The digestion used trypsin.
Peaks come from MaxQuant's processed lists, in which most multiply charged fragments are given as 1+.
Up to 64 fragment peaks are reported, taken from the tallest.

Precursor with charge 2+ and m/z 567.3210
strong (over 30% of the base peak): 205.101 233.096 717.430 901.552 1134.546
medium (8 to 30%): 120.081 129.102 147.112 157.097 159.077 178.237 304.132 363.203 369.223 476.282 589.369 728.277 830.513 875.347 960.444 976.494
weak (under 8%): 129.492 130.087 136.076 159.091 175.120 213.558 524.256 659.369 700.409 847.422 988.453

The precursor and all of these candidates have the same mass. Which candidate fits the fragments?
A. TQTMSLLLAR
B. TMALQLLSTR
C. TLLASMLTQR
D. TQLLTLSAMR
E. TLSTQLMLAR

It's B: TMALQLLSTR. Matched b and y ions: 1 for A, 9 for B, 1 for C, 1 for D and 1 for E.

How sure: near certain
Interpreted peaks: y8 at 901.552; y6 at 717.430; a2 at 205.101; b2 at 233.096; y7 at 830.513; b3 at 304.132; y5 at 589.369; y4 at 476.282; y3 at 363.203; y6-17 at 700.409; y1 at 175.120